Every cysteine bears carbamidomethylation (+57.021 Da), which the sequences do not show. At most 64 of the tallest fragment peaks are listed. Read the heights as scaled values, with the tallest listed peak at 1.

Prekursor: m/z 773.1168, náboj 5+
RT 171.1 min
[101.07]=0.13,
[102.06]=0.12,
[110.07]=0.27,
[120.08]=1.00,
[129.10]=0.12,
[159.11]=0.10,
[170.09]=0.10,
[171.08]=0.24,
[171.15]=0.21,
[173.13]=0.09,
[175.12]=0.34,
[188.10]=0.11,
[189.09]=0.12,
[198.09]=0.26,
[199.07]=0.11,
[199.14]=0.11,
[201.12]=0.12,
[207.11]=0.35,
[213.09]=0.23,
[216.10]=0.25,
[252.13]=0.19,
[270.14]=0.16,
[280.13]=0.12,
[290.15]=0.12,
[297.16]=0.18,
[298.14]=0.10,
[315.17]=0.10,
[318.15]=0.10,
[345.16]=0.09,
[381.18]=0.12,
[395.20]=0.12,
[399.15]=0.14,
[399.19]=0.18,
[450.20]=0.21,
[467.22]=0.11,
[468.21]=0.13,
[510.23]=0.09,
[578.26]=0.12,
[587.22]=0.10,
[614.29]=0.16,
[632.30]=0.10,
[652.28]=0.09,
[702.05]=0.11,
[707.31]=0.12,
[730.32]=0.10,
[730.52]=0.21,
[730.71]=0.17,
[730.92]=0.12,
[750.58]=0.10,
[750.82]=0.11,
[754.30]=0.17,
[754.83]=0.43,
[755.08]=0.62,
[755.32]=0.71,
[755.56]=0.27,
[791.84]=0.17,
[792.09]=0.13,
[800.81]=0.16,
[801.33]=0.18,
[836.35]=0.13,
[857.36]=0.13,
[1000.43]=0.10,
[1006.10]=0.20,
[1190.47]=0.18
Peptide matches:
1. QSVTSFPDADAFHHQVHDDDLLS[Phospho]SS[Phospho]EEECKDR	long shot
2. QSVTSFPDADAFHHQVHDDDLLSS[Phospho]S[Phospho]EEECKDR	long shot
3. QSVTSFPDADAFHHQVHDDDLLS[Phospho]S[Phospho]SEEECKDR	long shot
4. QSVTS[Phospho]FPDADAFHHQVHDDDLLS[Phospho]SSEEECKDR	long shot
Peak annotations for the first candidate: 101.07 a1 | 102.06 Imm-E | 110.07 Imm-H | 120.08 Imm-F | 175.12 y1 | 188.10 a2 | 198.09 b2-H2O | 199.07 b2-NH3 | 216.10 b2 | 290.15 y2 | 297.16 b3-H2O | 298.14 b3-NH3 | 315.17 b3 | 345.16 y5-H2O++ | 399.19 b4-NH3 | 632.30 b6-H2O | 707.31 y5 | 836.35 y6

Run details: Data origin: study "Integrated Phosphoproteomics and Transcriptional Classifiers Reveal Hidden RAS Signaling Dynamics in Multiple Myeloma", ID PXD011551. The sample was sourced from Homo sapiens. Phosphoproteomics of human multiple myeloma cell lines to study RAS-related signaling. Here two lines, MM.1S and AMO-1, are profiled in three biological replicates each, label-free. Recorded for this sample: health: multiple myeloma; strain: AMO-1; extract: phosphopeptide enrichment (Fe3+-IMAC). Protease used: trypsin. Measured on Q Exactive Plus (HCD).